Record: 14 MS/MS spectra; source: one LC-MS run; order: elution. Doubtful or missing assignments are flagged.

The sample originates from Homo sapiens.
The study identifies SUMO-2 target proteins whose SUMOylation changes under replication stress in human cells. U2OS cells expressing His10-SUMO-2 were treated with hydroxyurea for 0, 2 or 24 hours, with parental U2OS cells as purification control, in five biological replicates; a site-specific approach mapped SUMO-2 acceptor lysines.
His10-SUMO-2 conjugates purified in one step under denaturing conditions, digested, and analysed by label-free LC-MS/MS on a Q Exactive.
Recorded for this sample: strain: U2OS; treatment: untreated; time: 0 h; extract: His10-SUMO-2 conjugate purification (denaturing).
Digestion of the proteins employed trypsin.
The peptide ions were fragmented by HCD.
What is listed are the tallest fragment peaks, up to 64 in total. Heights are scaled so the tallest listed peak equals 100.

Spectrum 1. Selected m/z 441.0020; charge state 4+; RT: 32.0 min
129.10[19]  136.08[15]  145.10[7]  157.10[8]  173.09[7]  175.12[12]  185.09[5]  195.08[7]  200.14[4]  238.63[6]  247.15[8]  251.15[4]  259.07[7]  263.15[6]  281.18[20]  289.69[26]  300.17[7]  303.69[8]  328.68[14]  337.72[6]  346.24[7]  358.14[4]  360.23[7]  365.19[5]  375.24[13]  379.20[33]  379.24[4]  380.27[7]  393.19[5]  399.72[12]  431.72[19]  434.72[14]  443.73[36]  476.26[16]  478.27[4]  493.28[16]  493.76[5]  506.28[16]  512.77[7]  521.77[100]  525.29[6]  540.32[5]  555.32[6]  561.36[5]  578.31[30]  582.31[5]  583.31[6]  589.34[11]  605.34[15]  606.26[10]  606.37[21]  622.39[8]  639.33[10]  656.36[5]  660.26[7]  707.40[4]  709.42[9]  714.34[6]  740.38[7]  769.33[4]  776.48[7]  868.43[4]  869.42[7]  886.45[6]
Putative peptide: KLHNILGVETGGPGGRR (confident, 99%)
Formula: C75H129N27O22 | Theoretical neutral mass: 1759.9805 Da | Matched intensity: 60% | Bond coverage: 10 of 16 | Taxon: Homo sapiens | Order not fixed by the main ion series: K1-H3, G12-R16
Annotated peaks:
| m/z | ion |
|---|---|
| 175.12 | y1+ |
| 300.17 | y6++ |
| 656.36 | y7+ |
| 328.68 | y7++ |
| 379.20 | y8++ |
| 886.45 | y9+ |
| 443.73 | y9++ |
| 521.77 | y11++ |
| 578.31 | y12++ |
| 379.24 | b3+ |
| 247.15 | b4++ |
| 606.37 | b5+ |
| 303.69 | b5++ |
| 360.23 | b6++ |
| 776.48 | b7+ |
| 525.29 | y5-NH3+ |
| 263.15 | y5-NH3++ |
| 582.31 | y6-NH3+ |
| 639.33 | y7-NH3+ |
| 740.38 | y8-NH3+ |
| 868.43 | y9-H2O+ |
| 869.42 | y9-NH3+ |
| 434.72 | y9-H2O++ |
| 512.77 | y11-H2O++ |
| 476.26 | b4-NH3+ |
| 238.63 | b4-NH3++ |
| 589.34 | b5-NH3+ |
| 129.10 | internal GV-CO |
| 157.10 | internal GV |
| 251.15 | internal LH |
| 365.19 | internal LHN |
| 478.27 | internal LHNI |

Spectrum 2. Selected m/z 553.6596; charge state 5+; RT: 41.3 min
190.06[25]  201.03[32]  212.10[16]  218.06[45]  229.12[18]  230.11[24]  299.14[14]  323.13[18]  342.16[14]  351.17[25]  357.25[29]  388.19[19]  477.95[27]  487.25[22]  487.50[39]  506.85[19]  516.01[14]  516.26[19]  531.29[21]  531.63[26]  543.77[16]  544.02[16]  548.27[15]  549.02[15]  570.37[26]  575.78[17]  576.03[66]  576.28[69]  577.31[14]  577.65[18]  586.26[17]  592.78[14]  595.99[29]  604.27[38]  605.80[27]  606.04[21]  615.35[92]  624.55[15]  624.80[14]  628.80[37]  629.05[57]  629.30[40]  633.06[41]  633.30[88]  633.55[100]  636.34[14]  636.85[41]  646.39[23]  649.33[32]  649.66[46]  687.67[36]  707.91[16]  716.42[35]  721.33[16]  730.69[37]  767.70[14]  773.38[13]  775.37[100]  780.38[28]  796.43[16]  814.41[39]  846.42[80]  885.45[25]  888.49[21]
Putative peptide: GC(cam)QTQEDC(cam)GHC(cam)PIC(cam)LRPPRPGLR (probable, 90%)
Formula: C111H182N40O35S4 | Theoretical neutral mass: 2763.2574 Da | Matched intensity: 19% | Bond coverage: 8 of 22 | Taxon: Homo sapiens | Order not fixed by the main ion series: G1-C2, Q3-T4, G9-H10, P12-R23
Annotated peaks:
| m/z | ion |
|---|---|
| 716.42 | y12++ |
| 477.95 | y12+++ |
| 531.29 | y13+++ |
| 595.99 | y15+++ |
| 649.33 | y16+++ |
| 687.67 | y17+++ |
| 730.69 | y18+++ |
| 773.38 | y19+++ |
| 218.06 | b2+ |
| 707.91 | y12-NH3++ |
| 190.06 | a2+ |
| 531.63 | y13+++ isotope |
| 649.66 | y16+++ isotope |

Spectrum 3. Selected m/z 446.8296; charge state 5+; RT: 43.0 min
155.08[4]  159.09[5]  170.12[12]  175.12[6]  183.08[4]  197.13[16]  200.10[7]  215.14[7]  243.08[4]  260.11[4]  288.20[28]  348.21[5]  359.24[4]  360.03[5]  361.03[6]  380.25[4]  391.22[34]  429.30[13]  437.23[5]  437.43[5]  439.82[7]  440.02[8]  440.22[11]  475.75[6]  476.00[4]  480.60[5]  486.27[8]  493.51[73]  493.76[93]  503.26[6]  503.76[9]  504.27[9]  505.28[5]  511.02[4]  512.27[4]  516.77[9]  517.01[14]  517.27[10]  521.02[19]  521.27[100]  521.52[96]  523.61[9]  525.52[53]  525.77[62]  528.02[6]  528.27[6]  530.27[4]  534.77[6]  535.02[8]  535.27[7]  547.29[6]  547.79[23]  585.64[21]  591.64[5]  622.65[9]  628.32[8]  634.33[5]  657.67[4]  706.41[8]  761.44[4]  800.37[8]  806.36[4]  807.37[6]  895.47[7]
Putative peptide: MQAQWEREERERLEIAR (probable, 90%)
Formula: C93H152N32O30S | Theoretical neutral mass: 2229.1073 Da | Matched intensity: 8% | Bond coverage: 6 of 16 | Taxon: Homo sapiens | Order not fixed by the main ion series: M1-Q2, A3-E6, R7-E8, R10-E14, I15-A16
Annotated peaks:
| m/z | ion |
|---|---|
| 175.12 | y1+ |
| 359.24 | y3+ |
| 348.21 | y8+++ |
| 391.22 | y9+++ |
| 486.27 | y11+++ |
| 657.67 | y15+++ |
| 260.11 | b2+ |
| 243.08 | b2-NH3+ |
| 159.09 | immonium W |

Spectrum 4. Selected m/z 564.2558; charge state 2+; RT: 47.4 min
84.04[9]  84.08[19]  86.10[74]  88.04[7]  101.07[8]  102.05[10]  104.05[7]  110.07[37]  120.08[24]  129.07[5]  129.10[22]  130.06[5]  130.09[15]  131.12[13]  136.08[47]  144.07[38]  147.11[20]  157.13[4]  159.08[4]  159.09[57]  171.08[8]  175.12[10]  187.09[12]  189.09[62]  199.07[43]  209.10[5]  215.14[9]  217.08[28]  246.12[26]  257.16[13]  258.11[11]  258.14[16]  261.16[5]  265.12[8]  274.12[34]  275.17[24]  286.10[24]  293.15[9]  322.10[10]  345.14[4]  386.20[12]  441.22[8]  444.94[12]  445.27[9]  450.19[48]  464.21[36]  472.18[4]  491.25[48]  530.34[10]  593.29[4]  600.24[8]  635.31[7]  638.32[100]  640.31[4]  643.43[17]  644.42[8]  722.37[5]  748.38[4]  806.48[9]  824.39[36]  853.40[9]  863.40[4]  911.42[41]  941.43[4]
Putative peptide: DTSWFSEQK (confident, 99%)
Formula: C50H70N12O18 | Theoretical neutral mass: 1126.4931 Da | Matched intensity: 58% | Bond coverage: 6 of 8 | Taxon: Homo sapiens | Order not fixed by the main ion series: D1-T2, S6-E7
Annotated peaks:
| m/z | ion |
|---|---|
| 147.11 | y1+ |
| 275.17 | y2+ |
| 491.25 | y4+ |
| 246.12 | y4++ |
| 638.32 | y5+ |
| 824.39 | y6+ |
| 911.42 | y7+ |
| 217.08 | b2+ |
| 129.10 | y1-H2O+ |
| 130.09 | y1-NH3+ |
| 257.16 | y2-H2O+ |
| 258.14 | y2-NH3+ |
| 386.20 | y3-H2O+ |
| 199.07 | b2-H2O+ |
| 286.10 | b3-H2O+ |
| 472.18 | b4-H2O+ |
| 88.04 | a1+ |
| 189.09 | a2+ |
| 258.11 | internal EQ |
| 274.12 | internal SW |
| 345.14 | internal SEQ |
| 84.04 | immonium E-H2O |
| 84.08 | immonium K-NH3 |
| 101.07 | immonium Q |
| 102.05 | immonium E |
| 120.08 | immonium F |
| 159.09 | immonium W |

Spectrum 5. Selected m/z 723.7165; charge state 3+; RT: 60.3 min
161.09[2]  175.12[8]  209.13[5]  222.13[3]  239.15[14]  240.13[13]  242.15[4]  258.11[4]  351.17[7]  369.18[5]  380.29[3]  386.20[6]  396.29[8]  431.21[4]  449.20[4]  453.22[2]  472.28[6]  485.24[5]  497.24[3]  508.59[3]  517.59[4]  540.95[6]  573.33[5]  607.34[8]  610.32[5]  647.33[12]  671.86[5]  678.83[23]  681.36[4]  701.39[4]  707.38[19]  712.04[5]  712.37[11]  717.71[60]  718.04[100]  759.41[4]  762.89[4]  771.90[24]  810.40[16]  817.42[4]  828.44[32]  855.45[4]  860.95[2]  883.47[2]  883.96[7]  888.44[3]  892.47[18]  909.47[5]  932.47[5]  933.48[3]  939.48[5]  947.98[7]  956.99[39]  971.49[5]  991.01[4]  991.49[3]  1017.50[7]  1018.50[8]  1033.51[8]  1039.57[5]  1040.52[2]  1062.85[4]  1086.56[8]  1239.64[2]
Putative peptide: QKEQLEAEAQALRQELER (probable, 90%)
Formula: C90H153N29O33 | Theoretical neutral mass: 2168.1186 Da | Matched intensity: 66% | Bond coverage: 10 of 17 | Order not fixed by the main ion series: Q1-K2, A9-E15
Annotated peaks:
| m/z | ion |
|---|---|
| 175.12 | y1+ |
| 209.13 | y3++ |
| 607.34 | y10++ |
| 671.86 | y11++ |
| 707.38 | y12++ |
| 771.90 | y13++ |
| 828.44 | y14++ |
| 892.47 | y15++ |
| 956.99 | y16++ |
| 386.20 | b3+ |
| 933.48 | b16++ |
| 762.89 | y13-H2O++ |
| 883.47 | y15-H2O++ |
| 883.96 | y15-NH3++ |
| 947.98 | y16-H2O++ |
| 239.15 | b2-H2O+ |
| 240.13 | b2-NH3+ |
| 369.18 | b3-NH3+ |
| 610.32 | b5-NH3+ |
| 810.40 | b7-NH3+ |
| 717.71 | prec-H2O+++ |
| 718.04 | prec-NH3+++ |
| 242.15 | internal QL |
| 258.11 | internal EQ |

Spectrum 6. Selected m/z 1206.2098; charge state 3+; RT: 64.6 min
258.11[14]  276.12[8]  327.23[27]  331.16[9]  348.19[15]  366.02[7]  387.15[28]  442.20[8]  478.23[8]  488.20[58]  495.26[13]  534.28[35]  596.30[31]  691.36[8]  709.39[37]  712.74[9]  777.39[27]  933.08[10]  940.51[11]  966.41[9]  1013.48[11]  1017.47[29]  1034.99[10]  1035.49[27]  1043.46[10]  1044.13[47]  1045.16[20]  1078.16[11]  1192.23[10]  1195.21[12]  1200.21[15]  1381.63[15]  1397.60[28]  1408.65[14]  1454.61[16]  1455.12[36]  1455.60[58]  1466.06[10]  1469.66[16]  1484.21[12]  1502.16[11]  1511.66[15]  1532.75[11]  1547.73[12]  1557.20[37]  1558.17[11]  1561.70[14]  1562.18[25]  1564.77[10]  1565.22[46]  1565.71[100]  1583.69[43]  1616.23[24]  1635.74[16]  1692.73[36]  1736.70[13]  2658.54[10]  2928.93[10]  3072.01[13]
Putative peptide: (ac)-SEQTPAEAGAAGAREDAC(cam)RDYQSSLEDLTFNSK (probable, 90%)
Formula: C148H230N44O60S | Theoretical neutral mass: 3615.6020 Da | Matched intensity: 44% | Bond coverage: 8 of 32 | Taxon: Homo sapiens | Order not fixed by the main ion series: S1-Q3, P5-D16, A17-D20, Y21-D27, N31-K33
Annotated peaks:
| m/z | ion |
|---|---|
| 348.19 | y3+ |
| 495.26 | y4+ |
| 596.30 | y5+ |
| 709.39 | y6+ |
| 1017.47 | y17++ |
| 1565.22 | y29++ |
| 387.15 | b3+ |
| 488.20 | b4+ |
| 1583.69 | b16+ |
| 1043.46 | b20++ |
| 1454.61 | b27++ |
| 1561.70 | b29++ |
| 331.16 | y3-NH3+ |
| 478.23 | y4-NH3+ |
| 966.41 | b10-H2O+ |
| 1502.16 | b28-H2O++ |
| 1200.21 | prec-H2O+++ |
| 258.11 | internal EAG |
| 1455.12 | b27++ isotope |
| 1565.71 | y29++ isotope |

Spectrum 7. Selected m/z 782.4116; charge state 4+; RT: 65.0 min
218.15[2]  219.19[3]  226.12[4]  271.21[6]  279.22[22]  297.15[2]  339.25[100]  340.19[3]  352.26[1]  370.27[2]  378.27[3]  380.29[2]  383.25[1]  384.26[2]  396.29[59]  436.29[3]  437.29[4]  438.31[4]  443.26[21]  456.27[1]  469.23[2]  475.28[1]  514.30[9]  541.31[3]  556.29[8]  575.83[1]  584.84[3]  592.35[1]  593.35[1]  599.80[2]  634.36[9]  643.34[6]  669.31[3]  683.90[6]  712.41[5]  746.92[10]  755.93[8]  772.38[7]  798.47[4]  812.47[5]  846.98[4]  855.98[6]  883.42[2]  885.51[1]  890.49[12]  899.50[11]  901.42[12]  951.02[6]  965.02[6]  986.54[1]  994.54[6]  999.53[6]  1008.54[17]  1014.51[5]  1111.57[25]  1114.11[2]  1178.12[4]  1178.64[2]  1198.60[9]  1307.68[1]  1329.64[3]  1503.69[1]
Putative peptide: RRLSAQGQAISVVGSLSSMSPLEEEAPQAK (confident, 99%)
Formula: C131H224N40O46S | Theoretical neutral mass: 3125.6139 Da | Matched intensity: 50% | Bond coverage: 18 of 29 | Taxon: Homo sapiens | Order not fixed by the main ion series: R1-I10, P27-Q28, A29-K30
Annotated peaks:
| m/z | ion |
|---|---|
| 218.15 | y2+ |
| 443.26 | y4+ |
| 514.30 | y5+ |
| 643.34 | y6+ |
| 772.38 | y7+ |
| 901.42 | y8+ |
| 1014.51 | y9+ |
| 1111.57 | y10+ |
| 556.29 | y10++ |
| 1198.60 | y11+ |
| 599.80 | y11++ |
| 1329.64 | y12+ |
| 1503.69 | y14+ |
| 541.31 | b10++ |
| 584.84 | b11++ |
| 634.36 | b12++ |
| 683.90 | b13++ |
| 456.27 | b13+++ |
| 475.28 | b14+++ |
| 755.93 | b15++ |
| 812.47 | b16++ |
| 855.98 | b17++ |
| 899.50 | b18++ |
| 965.02 | b19++ |
| 1008.54 | b20++ |
| 1178.12 | b23++ |
| 883.42 | y8-H2O+ |
| 575.83 | b11-H2O++ |
| 746.92 | b15-H2O++ |
| 846.98 | b17-H2O++ |
| 890.49 | b18-H2O++ |
| 999.53 | b20-H2O++ |
| 226.12 | internal PQ |
| 297.15 | internal APQ |
| 340.19 | internal PLE |
| 469.23 | internal PLEE |
| 669.31 | internal PLEEEA |

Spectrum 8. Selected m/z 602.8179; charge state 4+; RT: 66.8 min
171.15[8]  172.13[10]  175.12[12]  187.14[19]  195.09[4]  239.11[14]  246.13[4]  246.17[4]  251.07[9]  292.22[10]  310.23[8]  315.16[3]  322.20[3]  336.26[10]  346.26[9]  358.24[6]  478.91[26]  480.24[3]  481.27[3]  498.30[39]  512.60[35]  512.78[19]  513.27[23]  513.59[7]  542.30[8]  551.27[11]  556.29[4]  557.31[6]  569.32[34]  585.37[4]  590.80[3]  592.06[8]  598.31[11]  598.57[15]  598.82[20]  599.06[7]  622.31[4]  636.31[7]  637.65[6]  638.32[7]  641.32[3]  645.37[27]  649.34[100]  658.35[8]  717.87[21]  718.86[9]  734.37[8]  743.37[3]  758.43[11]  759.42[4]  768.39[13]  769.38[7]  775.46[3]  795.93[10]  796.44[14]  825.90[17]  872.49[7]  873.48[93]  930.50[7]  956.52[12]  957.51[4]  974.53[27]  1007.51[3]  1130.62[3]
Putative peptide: RLLDFLDTHC(cam)ITFTTAATRR (confident, 99%)
Formula: C105H170N32O31S | Theoretical neutral mass: 2407.2430 Da | Matched intensity: 70% | Bond coverage: 10 of 19 | Taxon: Homo sapiens | Order not fixed by the main ion series: R1-D4, F13-R19
Annotated peaks:
| m/z | ion |
|---|---|
| 175.12 | y1+ |
| 512.78 | y9++ |
| 569.32 | y10++ |
| 649.34 | y11++ |
| 717.87 | y12++ |
| 478.91 | y12+++ |
| 768.39 | y13++ |
| 512.60 | y13+++ |
| 825.90 | y14++ |
| 637.65 | y16+++ |
| 498.30 | b4+ |
| 645.37 | b5+ |
| 873.48 | b7+ |
| 974.53 | b8+ |
| 556.29 | b9++ |
| 636.31 | b10++ |
| 743.37 | b12++ |
| 557.31 | y5-NH3+ |
| 658.35 | y6-NH3+ |
| 758.43 | y7-H2O+ |
| 759.42 | y7-NH3+ |
| 481.27 | b4-NH3+ |
| 956.52 | b8-H2O+ |
| 957.51 | b8-NH3+ |
| 734.37 | b12-H2O++ |
| 598.31 | prec-H2O++++ |
| 598.57 | prec-NH3++++ |
| 239.11 | internal TH |
| 598.82 | prec-NH3++++ isotope |

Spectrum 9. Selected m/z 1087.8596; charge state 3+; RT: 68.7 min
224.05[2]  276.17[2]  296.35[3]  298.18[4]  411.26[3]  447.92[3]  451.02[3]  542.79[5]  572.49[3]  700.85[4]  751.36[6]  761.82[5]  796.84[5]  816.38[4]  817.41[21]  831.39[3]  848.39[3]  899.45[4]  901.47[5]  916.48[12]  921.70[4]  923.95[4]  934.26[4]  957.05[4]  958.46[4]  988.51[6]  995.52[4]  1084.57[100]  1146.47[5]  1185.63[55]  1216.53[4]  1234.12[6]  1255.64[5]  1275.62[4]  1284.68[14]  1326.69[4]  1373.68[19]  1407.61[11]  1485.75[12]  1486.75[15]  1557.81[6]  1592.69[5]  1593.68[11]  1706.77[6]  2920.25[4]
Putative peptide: FSDNYYRAEM(ox)IDALANSVTPAVSVNNEVR (probable, 90%)
Formula: C140H217N39O49S | Theoretical neutral mass: 3260.5408 Da | Matched intensity: 62% | Bond coverage: 8 of 28 | Taxon: Homo sapiens | Order not fixed by the main ion series: F1-E9, M10-A13, L14-A15, N16-S17, P20-A21, S23-R29
Annotated peaks:
| m/z | ion |
|---|---|
| 817.41 | y7+ |
| 916.48 | y8+ |
| 1084.57 | y10+ |
| 542.79 | y10++ |
| 1185.63 | y11+ |
| 1284.68 | y12+ |
| 1485.75 | y14+ |
| 1146.47 | b9+ |
| 1592.69 | b13+ |
| 796.84 | b13++ |
| 899.45 | y8-NH3+ |
| 298.18 | internal VTP |
| 1486.75 | y14+ isotope |

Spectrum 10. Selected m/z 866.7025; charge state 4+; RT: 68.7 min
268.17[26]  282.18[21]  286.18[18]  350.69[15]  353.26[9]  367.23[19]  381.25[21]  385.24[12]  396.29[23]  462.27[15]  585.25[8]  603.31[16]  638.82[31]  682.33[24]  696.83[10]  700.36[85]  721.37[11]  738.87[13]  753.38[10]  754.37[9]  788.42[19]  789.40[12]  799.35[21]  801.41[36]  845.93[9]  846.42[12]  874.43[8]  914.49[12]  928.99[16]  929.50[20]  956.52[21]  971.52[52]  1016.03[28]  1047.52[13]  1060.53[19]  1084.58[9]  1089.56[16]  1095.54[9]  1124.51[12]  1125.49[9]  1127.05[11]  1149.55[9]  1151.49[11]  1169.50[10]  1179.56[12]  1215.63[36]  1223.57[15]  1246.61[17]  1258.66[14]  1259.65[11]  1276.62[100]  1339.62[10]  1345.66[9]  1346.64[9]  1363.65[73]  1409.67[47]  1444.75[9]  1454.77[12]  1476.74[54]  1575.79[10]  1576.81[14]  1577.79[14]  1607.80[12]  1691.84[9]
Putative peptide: VVSVVSATERTEWYPALVISPSC(cam)NDDITVKK (probable, 90%)
Formula: C153H247N39O50S | Theoretical neutral mass: 3462.7705 Da | Matched intensity: 42% | Bond coverage: 10 of 30 | Taxon: Homo sapiens | Order not fixed by the main ion series: V1-S3, V5-E12, P15-L17, S22-K31
Annotated peaks:
| m/z | ion |
|---|---|
| 1179.56 | y10+ |
| 1276.62 | y11+ |
| 638.82 | y11++ |
| 1363.65 | y12+ |
| 682.33 | y12++ |
| 1476.74 | y13+ |
| 738.87 | y13++ |
| 1575.79 | y14+ |
| 928.99 | y17++ |
| 286.18 | b3+ |
| 385.24 | b4+ |
| 1258.66 | b12+ |
| 1444.75 | b13+ |
| 1607.80 | b14+ |
| 914.49 | y8-H2O+ |
| 1345.66 | y12-H2O+ |
| 1346.64 | y12-NH3+ |
| 268.17 | b3-H2O+ |
| 367.23 | b4-H2O+ |
| 282.18 | internal PAL |
| 381.25 | internal PALV |
| 929.50 | y17++ isotope |

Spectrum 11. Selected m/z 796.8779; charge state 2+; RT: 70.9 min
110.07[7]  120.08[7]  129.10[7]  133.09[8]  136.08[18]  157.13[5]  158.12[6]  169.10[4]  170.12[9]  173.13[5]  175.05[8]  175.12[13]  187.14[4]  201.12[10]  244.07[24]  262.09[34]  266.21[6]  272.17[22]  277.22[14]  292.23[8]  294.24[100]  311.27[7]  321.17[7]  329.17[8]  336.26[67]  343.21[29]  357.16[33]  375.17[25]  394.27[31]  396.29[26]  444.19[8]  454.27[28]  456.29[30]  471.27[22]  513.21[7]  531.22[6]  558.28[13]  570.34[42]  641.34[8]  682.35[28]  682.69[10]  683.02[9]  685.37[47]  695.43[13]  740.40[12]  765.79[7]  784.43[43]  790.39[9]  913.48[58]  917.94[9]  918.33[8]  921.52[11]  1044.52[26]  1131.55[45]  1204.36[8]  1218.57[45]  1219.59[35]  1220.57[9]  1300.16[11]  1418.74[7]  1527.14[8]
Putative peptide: (carb)-MSLSSMEVDVQAPR (confident, 99%)
Formula: C64H109N19O24S2 | Theoretical neutral mass: 1591.7334 Da | Matched intensity: 47% | Bond coverage: 13 of 13 | Taxon: Homo sapiens | Order not fixed by the main ion series: none
Annotated peaks:
| m/z | ion |
|---|---|
| 175.12 | y1+ |
| 272.17 | y2+ |
| 343.21 | y3+ |
| 471.27 | y4+ |
| 570.34 | y5+ |
| 685.37 | y6+ |
| 784.43 | y7+ |
| 913.48 | y8+ |
| 1044.52 | y9+ |
| 1131.55 | y10+ |
| 1218.57 | y11+ |
| 175.05 | b1+ |
| 262.09 | b2+ |
| 375.17 | b3+ |
| 244.07 | b2-H2O+ |
| 357.16 | b3-H2O+ |
| 444.19 | b4-H2O+ |
| 531.22 | b5-H2O+ |
| 169.10 | internal AP |
| 173.13 | internal SL-CO |
| 201.12 | internal SL |

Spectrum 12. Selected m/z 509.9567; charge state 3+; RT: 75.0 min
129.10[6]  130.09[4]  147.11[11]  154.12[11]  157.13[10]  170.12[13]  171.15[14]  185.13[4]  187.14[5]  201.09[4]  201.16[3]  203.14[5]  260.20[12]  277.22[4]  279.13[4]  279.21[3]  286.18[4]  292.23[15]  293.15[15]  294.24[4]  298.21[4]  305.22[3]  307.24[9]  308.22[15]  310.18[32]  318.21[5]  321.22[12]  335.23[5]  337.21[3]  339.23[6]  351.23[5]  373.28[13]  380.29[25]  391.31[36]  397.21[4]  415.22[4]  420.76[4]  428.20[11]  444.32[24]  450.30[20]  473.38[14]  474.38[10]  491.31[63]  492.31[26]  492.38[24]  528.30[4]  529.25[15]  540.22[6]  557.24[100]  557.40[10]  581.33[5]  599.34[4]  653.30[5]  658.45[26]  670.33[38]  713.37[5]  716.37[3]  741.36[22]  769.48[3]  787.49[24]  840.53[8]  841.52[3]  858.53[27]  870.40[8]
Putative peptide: (carb)-NRNELAETLALLK (confident, 99%)
Formula: C65H114N20O22 | Theoretical neutral mass: 1526.8417 Da | Matched intensity: 50% | Bond coverage: 10 of 12 | Taxon: Homo sapiens | Order not fixed by the main ion series: N1-N3
Annotated peaks:
| m/z | ion |
|---|---|
| 147.11 | y1+ |
| 260.20 | y2+ |
| 373.28 | y3+ |
| 187.14 | y3++ |
| 444.32 | y4+ |
| 557.40 | y5+ |
| 279.21 | y5++ |
| 658.45 | y6+ |
| 787.49 | y7+ |
| 858.53 | y8+ |
| 428.20 | b3+ |
| 557.24 | b4+ |
| 279.13 | b4++ |
| 670.33 | b5+ |
| 741.36 | b6+ |
| 129.10 | y1-H2O+ |
| 130.09 | y1-NH3+ |
| 321.22 | y6-NH3++ |
| 769.48 | y7-H2O+ |
| 420.76 | y8-H2O++ |
| 599.34 | y11-NH3++ |
| 540.22 | b4-NH3+ |
| 653.30 | b5-NH3+ |
| 529.25 | a4+ |
| 713.37 | a6+ |
| 157.13 | internal LA-CO |
| 185.13 | internal LA |
| 201.09 | internal AE |
| 286.18 | internal TLA |
| 298.21 | internal LAL |
| 415.22 | internal LAET |

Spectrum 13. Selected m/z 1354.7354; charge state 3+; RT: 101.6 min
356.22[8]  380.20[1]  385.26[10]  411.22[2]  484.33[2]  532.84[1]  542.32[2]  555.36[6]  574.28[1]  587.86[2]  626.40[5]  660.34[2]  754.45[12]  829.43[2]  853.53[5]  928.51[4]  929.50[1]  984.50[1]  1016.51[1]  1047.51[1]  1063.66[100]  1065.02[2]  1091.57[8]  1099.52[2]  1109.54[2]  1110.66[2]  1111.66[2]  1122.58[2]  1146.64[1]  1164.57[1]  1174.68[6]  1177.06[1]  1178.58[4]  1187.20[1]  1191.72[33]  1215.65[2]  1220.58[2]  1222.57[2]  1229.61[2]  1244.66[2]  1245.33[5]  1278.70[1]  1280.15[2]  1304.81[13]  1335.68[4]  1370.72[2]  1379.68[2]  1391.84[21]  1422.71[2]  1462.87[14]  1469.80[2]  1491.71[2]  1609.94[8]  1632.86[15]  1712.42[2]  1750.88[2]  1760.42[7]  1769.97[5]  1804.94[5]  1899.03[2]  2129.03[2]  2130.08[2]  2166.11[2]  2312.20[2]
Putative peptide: LLEVSPGPQLAQHVYPFSSLQC(cam)FASLQPLVQAAVLPR selected as M+1 (likely, 80%); else LLEVSPGPQLAQHVYPFSSLQ(deam)C(cam)FASLQPLVQAAVLPR (unlikely, 5%)
The 1 Da shift has two readings: isotope or deamidation.
Taxon: Homo sapiens
Annotated peaks for the leading candidate:
| m/z | ion |
|---|---|
| 385.26 | y3+ |
| 484.33 | y4+ |
| 555.36 | y5+ |
| 626.40 | y6+ |
| 754.45 | y7+ |
| 853.53 | y8+ |
| 1063.66 | y10+ |
| 1191.72 | y11+ |
| 1304.81 | y12+ |
| 1391.84 | y13+ |
| 1462.87 | y14+ |
| 1609.94 | y15+ |
| 1769.97 | y16+ |
| 1760.42 | y32++ |
| 356.22 | b3+ |
| 542.32 | b5+ |
| 1469.80 | b14+ |
| 1632.86 | b15+ |
| 1335.68 | b24++ |
| 1174.68 | y11-NH3+ |
| 380.20 | internal PGPQ |
| 660.34 | internal PFSSLQ |

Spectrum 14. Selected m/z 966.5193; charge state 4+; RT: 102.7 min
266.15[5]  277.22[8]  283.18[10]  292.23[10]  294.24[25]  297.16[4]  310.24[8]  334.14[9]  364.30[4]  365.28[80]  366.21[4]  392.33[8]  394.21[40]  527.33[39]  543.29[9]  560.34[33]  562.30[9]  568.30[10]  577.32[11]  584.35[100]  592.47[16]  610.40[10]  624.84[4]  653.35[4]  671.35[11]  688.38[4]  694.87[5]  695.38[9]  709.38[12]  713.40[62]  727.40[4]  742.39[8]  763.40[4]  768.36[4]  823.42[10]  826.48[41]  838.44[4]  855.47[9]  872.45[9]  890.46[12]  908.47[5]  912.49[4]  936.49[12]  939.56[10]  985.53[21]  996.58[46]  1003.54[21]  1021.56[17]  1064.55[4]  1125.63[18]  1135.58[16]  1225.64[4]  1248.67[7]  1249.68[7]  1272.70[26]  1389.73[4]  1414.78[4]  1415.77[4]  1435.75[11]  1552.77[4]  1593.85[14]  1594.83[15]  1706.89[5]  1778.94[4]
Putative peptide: YLSLQTTTLPPAQPAFNLQALGTYFEGLLEGPALAR selected as M+1 (probable, 90%)
Formula: C179H277N43O52 | Theoretical neutral mass: 3861.0353 Da | Matched intensity: 57% | Bond coverage: 14 of 35 | Taxon: Homo sapiens | Order not fixed by the main ion series: Y1-T8, P10-Q13, P14-A20, G22-T23, P32-R36
Annotated peaks:
| m/z | ion |
|---|---|
| 527.33 | y5+ |
| 584.35 | y6+ |
| 713.40 | y7+ |
| 826.48 | y8+ |
| 939.56 | y9+ |
| 996.58 | y10+ |
| 1125.63 | y11+ |
| 1272.70 | y12+ |
| 1435.75 | y13+ |
| 1593.85 | y15+ |
| 1706.89 | y16+ |
| 908.47 | b8+ |
| 1021.56 | b9+ |
| 1414.78 | b13+ |
| 695.38 | y7-H2O+ |
| 709.38 | y13-H2O++ |
| 688.38 | b6-H2O+ |
| 890.46 | b8-H2O+ |
| 1003.54 | b9-H2O+ |
| 266.15 | internal PPA |
| 297.16 | internal PAQ |
| 334.14 | internal FEG |
| 394.21 | internal PPAQ |
| 543.29 | internal PAFNL |
| 562.30 | internal PPAQPA |
| 671.35 | internal PAFNLQ |
| 1415.77 | b13+ isotope |